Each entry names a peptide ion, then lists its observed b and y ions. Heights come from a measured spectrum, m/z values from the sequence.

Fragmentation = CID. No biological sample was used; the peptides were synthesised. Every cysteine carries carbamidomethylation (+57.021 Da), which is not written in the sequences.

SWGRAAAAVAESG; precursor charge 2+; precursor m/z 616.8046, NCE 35
274.119(78) b2
292.114(64) y3
315.161(7) b6^2
331.140(3) b3
363.151(213) y4
386.198(11) b8^2
435.733(119) b9^2
462.219(179) y5
471.251(187) b10^2
480.249(12) y11^2
487.241(37) b4
533.257(103) y6
535.773(747) b11^2
558.278(45) b5
573.289(23) y12^2
579.289(656) b12^2
604.294(76) y7
629.315(103) b6
675.331(22) y8
700.353(151) b7
746.368(13) y9
771.390(290) b8
870.458(1000) b9
902.469(9) y10
941.495(246) b10
959.490(81) y11
1070.538(125) b11

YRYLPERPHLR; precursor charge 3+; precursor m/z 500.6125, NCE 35
175.119(199) y1
213.135(28) y3^2
242.121(25) b3^2
261.661(138) y4^2
288.203(60) y2
298.663(7) b4^2
320.172(110) b2
339.712(385) y5^2
347.190(50) b5^2
404.233(13) y6^2
425.262(85) y3
452.759(263) y7^2
483.235(245) b3
489.761(735) b7^2
509.301(115) y8^2
522.315(734) y4
538.288(21) b8^2
590.833(1000) y9^2
596.319(339) b4
606.817(390) b9^2
663.359(686) b10^2
678.416(22) y5
693.372(19) b5
807.458(11) y6
822.414(258) b6
904.511(8) y7
978.516(20) b7
1017.595(3) y8
1075.568(3) b8
1180.659(1) y9
1212.627(1) b9

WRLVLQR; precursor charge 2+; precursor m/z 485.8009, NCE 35
175.119(290) y1
258.169(2) y4^2
278.174(5) b4^2
303.178(66) y2
314.711(2) y5^2
334.716(18) b5^2
343.188(288) b2
392.761(107) y6^2
416.262(151) y3
456.272(105) b3
515.330(226) y4
555.340(248) b4
628.414(1000) y5
668.424(397) b5
784.515(3) y6
796.483(698) b6

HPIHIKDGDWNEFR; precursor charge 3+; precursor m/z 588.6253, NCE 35
175.119(21) y1
226.119(14) y3^2
235.119(185) b2
243.135(15) b4^2
283.140(8) y4^2
299.677(5) b5^2
322.187(329) y2
348.203(74) b3
363.724(103) b6^2
376.180(26) y5^2
421.238(38) b7^2
433.693(25) y6^2
449.748(45) b8^2
451.230(50) y3
462.204(26) y7^2
485.262(61) b4
507.262(165) b9^2
519.717(24) y8^2
565.273(145) y4
583.765(18) y9^2
598.346(52) b5
600.301(20) b10^2
640.307(159) y10^2
657.323(26) b11^2
708.836(367) y11^2
721.844(198) b12^2
726.441(17) b6
751.352(361) y5
765.378(587) y12^2
795.378(54) b13^2
813.905(1000) y13^2
841.468(5) b7
866.379(45) y6
898.489(46) b8
923.401(154) y7
1013.516(7) b9
1038.427(233) y8
1166.522(57) y9
1279.607(24) y10
1416.666(3) y11
1529.750(1) y12

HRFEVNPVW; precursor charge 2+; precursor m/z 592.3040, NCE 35
205.097(32) y1
285.643(1) b4^2
294.167(14) b2
304.166(7) y2
335.177(2) b5^2
392.198(119) b6^2
401.218(104) y3
440.725(659) b7^2
441.236(659) b3
490.259(1000) b8^2
515.261(49) y4
523.775(3) y8^2
570.278(67) b4
614.330(5) y5
669.347(72) b5
743.372(2) y6
783.390(247) b6
880.442(3) b7
890.441(18) y7
979.511(111) b8
1046.542(4) y8

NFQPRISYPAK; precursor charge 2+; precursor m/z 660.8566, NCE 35
218.150(28) y2
262.119(39) b2
283.153(1) y5^2
315.203(335) y3
322.169(2) b5^2
390.177(101) b3
417.745(4) y7^2
422.227(3) b7^2
466.272(35) y8^2
478.266(104) y4
487.230(11) b4
503.759(16) b8^2
530.301(142) y9^2
552.285(42) b9^2
565.298(57) y5
587.804(31) b10^2
603.835(163) y10^2
643.331(183) b5
678.382(25) y6
756.415(63) b6
834.483(16) y7
843.447(175) b7
931.536(658) y8
1006.510(1000) b8
1059.595(138) y9
1103.563(10) b9
1174.600(391) b10
1206.663(3) y10

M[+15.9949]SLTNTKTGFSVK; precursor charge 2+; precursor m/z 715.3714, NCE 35
235.075(169) b2
246.181(81) y2
319.679(32) y6^2
333.213(196) y3
348.159(283) b3
396.700(45) b7^2
434.250(28) y8^2
447.223(18) b8^2
449.206(142) b4
475.734(27) b9^2
480.282(110) y4
491.272(54) y9^2
537.303(367) y5
541.796(204) y10^2
549.268(48) b10^2
563.249(93) b5
592.784(68) b11^2
598.338(575) y11^2
638.351(769) y6
641.854(186) y12^2
642.319(318) b12^2
664.297(185) b6
766.446(415) y7
792.392(86) b7
867.493(482) y8
893.440(110) b8
950.461(51) b9
981.536(643) y9
1082.584(1000) y10
1097.530(156) b10
1184.562(90) b11
1195.668(147) y11
1282.700(61) y12
1283.630(199) b12

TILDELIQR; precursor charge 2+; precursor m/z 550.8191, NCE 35
175.119(33) y1
215.139(252) b2
265.176(1) y4^2
303.178(125) y2
328.223(70) b3
387.211(1) y6^2
416.262(161) y3
443.753(160) y7^2
500.295(14) y8^2
529.346(86) y4
572.293(30) b5
658.388(102) y5
685.377(77) b6
773.415(286) y6
798.461(66) b7
886.499(1000) y7
926.519(54) b8
999.583(1) y8

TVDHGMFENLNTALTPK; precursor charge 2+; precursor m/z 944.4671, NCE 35
316.150(8) b3
345.213(164) y3
429.258(17) y8^2
453.209(143) b4
458.297(41) y4
459.195(27) b8^2
486.280(50) y9^2
510.231(135) b5
516.216(33) b9^2
529.334(120) y5
624.335(44) y11^2
630.382(88) y6
641.271(190) b6
680.304(131) b12^2
718.366(50) y13^2
744.425(170) y7
772.364(102) b14^2
786.896(821) y14^2
788.340(277) b7
822.888(177) b15^2
844.409(1000) y15^2
857.509(199) y8
871.414(296) b16^2
893.943(155) y16^2
917.382(411) b8
971.552(334) y9
1031.425(75) b9
1100.595(313) y10
1144.509(415) b10
1247.663(587) y11
1258.552(92) b11
1359.600(96) b12
1378.703(253) y12
1430.637(160) b13
1435.725(693) y13
1543.721(276) b14
1572.784(26) y14
1644.769(338) b15
1687.811(34) y15
1741.821(79) b16